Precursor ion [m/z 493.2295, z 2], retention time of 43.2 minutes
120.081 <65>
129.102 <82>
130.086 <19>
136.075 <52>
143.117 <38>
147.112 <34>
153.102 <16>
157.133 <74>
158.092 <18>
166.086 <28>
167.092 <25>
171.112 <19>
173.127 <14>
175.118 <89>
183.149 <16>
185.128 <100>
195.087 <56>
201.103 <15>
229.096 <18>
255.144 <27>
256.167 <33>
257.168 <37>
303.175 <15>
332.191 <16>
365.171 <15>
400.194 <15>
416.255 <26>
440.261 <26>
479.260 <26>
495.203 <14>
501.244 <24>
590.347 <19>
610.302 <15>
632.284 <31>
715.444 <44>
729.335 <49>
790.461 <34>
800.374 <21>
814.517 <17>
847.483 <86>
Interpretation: NNFMFGQK, probability 0.85
Molecular formula: C44H64N12O12S
Explained intensity: 20%
Backbone bonds with an ion: 5 of 7
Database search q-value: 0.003
Organism: Mus musculus
Precursor neutral mass: 984.444 Da
Stretches of unproven order: G6-Q7
Identified fragments: [(147.112, "y1"), (332.191, "y3"), (479.260, "y4"), (610.302, "y5"), (229.096, "b2"), (129.102, "y1-H2O"), (130.086, "y1-NH3"), (120.081, "F immonium")]

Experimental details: Material from Mus musculus was analysed. The sample: material: male germ cells; fraction: fraction 5. Proteins were digested with trypsin. Instrument and fragmentation method: Q Exactive HF, HCD.